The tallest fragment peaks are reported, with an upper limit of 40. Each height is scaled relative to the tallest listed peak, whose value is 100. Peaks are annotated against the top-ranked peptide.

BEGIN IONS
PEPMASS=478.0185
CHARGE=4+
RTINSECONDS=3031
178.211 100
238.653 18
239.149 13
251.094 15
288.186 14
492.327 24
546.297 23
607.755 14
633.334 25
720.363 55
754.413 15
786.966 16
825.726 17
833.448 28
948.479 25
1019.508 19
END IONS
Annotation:
y3 +K(gg)ER	546.297
y4 +S	633.334
y5 +S	720.363
y6 +L	833.448
y7 +D	948.479
y8 +A	1019.508
b4	492.327
Interpretation: KHLLPVTTADLSSK(gg)ER [fairly confident]
Modifications: a diglycine remnant of ubiquitin on K14 | Precursor mass error: +1.1 ppm | Cleavages seen: 7 of 15 | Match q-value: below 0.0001 | Protein match: Solute carrier family 35 member E1 (SLC35E1, Q96K37) | Position in protein: 345-360 | Stretches of unproven order: K1-L4, P5-T8, K14-R16

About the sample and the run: Organism(s): Homo sapiens. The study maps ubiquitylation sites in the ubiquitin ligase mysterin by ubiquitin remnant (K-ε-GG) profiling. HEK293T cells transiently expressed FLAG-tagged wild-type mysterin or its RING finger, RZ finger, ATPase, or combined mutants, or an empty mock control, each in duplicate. Experimental condition: strain: HEK293T; material: cells; genotype: mysterin RING finger and ATPase mutant (H4014N/K2426A/K2775A) overexpression; extract: K-ε-GG ubiquitin remnant peptide enrichment. The peptides come from proteins digested with trypsin. These are HCD spectra acquired on Orbitrap Fusion Lumos.